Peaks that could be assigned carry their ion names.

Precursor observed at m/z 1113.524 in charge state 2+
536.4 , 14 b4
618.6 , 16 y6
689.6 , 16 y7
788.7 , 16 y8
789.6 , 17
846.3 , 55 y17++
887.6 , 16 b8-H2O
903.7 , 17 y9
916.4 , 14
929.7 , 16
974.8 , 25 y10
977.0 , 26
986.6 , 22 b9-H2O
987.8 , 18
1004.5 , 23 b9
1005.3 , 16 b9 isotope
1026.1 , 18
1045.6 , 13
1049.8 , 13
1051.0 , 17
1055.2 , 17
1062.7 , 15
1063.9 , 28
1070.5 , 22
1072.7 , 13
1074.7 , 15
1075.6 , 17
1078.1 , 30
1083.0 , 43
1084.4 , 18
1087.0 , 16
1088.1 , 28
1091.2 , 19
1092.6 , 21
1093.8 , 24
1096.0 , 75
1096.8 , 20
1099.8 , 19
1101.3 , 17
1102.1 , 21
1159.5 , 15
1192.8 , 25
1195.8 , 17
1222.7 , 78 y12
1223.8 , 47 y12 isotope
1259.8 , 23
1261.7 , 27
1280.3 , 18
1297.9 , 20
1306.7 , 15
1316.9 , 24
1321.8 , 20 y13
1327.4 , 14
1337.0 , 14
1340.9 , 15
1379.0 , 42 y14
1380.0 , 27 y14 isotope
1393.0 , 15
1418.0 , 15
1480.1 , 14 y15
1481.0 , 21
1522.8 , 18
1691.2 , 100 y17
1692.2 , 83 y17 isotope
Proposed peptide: FQMEPNTGVTFADVAGVDEAK
How sure: 99%
Modified residues: none | Matched intensity: 41% | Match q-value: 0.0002 | Precursor neutral mass: 2225.033 Da | Stretches of unproven order: F1-E4, P5-N6, T10-F11, G16-K21

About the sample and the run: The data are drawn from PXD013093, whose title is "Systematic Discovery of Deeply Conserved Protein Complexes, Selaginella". The sample comes from Selaginella moellendorffii. Recorded for this sample: run type: fraction series; material: green tissue; extract: native protein extract, size exclusion chromatography; fraction: SEC fraction 12. Proteins were subjected to digestion with trypsin. Instrument: Orbitrap Fusion Lumos. MS2 resolution: low (0.5 m/z tolerance).